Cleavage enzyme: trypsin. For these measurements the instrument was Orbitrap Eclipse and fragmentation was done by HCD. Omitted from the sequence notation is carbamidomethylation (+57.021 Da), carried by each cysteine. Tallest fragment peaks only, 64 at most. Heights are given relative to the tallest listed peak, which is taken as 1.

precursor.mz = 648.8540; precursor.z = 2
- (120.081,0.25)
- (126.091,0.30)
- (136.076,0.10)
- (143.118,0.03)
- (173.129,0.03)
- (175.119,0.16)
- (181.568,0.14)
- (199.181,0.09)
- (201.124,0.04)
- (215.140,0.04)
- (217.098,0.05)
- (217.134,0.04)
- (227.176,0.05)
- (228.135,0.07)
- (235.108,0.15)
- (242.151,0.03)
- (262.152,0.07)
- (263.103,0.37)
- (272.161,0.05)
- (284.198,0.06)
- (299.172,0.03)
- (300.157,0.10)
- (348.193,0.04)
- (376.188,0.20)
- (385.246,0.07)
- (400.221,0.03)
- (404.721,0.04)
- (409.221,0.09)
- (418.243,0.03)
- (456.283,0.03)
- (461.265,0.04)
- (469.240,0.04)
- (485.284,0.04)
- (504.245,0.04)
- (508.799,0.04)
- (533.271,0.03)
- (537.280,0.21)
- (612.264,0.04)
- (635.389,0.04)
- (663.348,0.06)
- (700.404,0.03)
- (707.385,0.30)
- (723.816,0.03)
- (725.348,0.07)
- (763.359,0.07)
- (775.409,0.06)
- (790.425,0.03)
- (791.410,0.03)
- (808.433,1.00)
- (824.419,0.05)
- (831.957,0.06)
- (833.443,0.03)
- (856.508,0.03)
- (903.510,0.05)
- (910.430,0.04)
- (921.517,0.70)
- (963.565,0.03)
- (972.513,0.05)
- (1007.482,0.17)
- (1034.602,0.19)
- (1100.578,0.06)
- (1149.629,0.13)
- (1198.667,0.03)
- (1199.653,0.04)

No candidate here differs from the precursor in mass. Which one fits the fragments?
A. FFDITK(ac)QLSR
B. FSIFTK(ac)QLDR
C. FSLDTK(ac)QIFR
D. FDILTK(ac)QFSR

The answer is D. Matched b and y ion counts: 3 for A, 4 for B, 4 for C and 13 for D.

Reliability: confident, 99%
Annotated peaks: [(120.08, "immonium F"), (126.09, "immonium K(ac)-NH3"), (143.12, "immonium K(ac)"), (175.12, "y1"), (199.18, "IL-CO internal"), (215.14, "LT internal"), (227.18, "IL internal"), (235.11, "a2"), (262.15, "y2"), (263.10, "b2"), (272.16, "TK(ac) internal"), (299.17, "K(ac)Q internal"), (348.19, "a3"), (376.19, "b3"), (385.25, "LTK(ac) internal"), (400.22, "TK(ac)Q internal"), (404.72, "y6++"), (409.22, "y3"), (461.27, "y7++"), (508.80, "y8-H2O++"), (533.27, "K(ac)QFS internal"), (537.28, "y4"), (707.39, "y5"), (790.43, "y6-H2O"), (791.41, "y6-NH3"), (808.43, "y6"), (903.51, "y7-H2O"), (921.52, "y7"), (1034.60, "y8"), (1149.63, "y9")]